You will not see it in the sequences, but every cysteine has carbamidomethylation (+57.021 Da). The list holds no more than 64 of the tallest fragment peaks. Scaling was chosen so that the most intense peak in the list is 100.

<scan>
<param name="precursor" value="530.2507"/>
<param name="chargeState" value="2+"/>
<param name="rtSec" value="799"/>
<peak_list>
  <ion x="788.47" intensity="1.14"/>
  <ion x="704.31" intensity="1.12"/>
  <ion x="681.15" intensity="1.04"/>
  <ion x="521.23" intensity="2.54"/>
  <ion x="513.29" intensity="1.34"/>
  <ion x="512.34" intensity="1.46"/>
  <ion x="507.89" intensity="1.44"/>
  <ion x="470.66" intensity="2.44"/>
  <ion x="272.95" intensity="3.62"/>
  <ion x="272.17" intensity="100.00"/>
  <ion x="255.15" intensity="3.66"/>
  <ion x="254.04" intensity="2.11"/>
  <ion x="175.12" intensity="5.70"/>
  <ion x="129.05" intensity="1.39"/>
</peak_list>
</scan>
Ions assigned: none made
Putative peptide: no confident match

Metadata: Species: Homo sapiens. The sample: strain: HEK293 Flp-In T-REx; material: whole cell lysate; medium: SILAC DMEM high glucose with 10% dialyzed FBS; time: 72 h after siRNA transfection; silac mix: TRABD siRNA versus non-targeting siRNA. For digestion, trypsin was used. Peptides were fragmented with HCD and the spectra were recorded on Orbitrap Ascend. The fragment scans are low resolution (about ±0.5 m/z).